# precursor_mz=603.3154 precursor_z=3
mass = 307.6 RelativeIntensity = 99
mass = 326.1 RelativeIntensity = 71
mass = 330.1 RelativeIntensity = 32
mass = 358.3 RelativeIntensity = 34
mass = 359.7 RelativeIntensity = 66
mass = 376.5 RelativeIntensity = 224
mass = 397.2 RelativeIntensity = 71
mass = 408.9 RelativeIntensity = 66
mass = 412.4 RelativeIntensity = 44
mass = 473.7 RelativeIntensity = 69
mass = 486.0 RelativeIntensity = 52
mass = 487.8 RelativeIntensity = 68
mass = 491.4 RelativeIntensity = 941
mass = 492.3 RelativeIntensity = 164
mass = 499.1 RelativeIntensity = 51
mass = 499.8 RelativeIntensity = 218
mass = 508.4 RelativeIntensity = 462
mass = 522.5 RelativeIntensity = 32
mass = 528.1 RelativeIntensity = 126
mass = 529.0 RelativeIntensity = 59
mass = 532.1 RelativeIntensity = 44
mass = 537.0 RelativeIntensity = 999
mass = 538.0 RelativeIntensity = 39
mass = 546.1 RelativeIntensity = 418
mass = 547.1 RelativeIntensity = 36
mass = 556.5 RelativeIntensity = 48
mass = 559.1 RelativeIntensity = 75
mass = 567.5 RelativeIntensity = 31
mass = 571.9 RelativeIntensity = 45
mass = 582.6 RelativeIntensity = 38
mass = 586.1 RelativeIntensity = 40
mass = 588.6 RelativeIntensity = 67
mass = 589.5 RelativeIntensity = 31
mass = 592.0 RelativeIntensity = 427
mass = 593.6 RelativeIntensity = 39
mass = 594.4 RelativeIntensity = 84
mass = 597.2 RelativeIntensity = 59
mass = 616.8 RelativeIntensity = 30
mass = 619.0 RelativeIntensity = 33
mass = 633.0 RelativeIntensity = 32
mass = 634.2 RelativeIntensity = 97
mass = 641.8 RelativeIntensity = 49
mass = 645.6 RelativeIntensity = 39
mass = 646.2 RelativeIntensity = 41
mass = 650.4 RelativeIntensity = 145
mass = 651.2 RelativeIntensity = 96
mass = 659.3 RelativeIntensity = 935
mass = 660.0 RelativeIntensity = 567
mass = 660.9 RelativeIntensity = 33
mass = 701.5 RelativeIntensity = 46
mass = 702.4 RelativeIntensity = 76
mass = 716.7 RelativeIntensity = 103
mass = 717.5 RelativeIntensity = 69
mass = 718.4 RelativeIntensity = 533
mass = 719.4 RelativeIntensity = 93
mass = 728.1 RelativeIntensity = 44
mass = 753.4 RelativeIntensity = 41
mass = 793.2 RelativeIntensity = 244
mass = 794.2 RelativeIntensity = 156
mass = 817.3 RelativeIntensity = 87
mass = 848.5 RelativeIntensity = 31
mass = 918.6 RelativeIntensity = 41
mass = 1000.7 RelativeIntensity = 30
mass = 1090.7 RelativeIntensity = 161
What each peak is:
ion	m/z
y1	376.5
y2	491.4
y4	718.4
y5	817.3
y6	918.6
y7 2+	508.4
b6	793.2
b6 2+	397.2
b9	1090.7
b9 2+	546.1
b11 2+	659.3
b12 2+	716.7
y1-H2O	358.3
b9-H2O 2+	537.0
b11-H2O 2+	650.4
y2 isotope	492.3
y4 isotope	719.4
b6 isotope	794.2
Suggested sequence: RNQSFC(cam)PTVNLDK(tmt) (99%)
Error: -0.3 ppm
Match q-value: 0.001
Observed mass: 1806.924 Da
Stretches of unproven order: R1-C6, N10-L11

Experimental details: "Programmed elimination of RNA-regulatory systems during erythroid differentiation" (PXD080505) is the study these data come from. Organisms in this study: Homo sapiens and Mus musculus. Sorted reticulocytes lysed in urea, reduced/alkylated, chloroform-methanol precipitated, Trypsin/LysC digested, TMT labeled, pooled, basic pH reversed-phase fractionated (12 fractions), nanoLC on Accucore C18, Orbitrap Lumos/Ascend with FAIMS in SPS-MS3 mode. Recorded for this sample: material: sorted blood reticulocytes; method: TMT multiplexed, SPS-MS3 with FAIMS; fraction: BPRP fraction 01. The proteins had been digested by trypsin. The data were collected using CID fragmentation. Fragment tolerance: 0.5 m/z.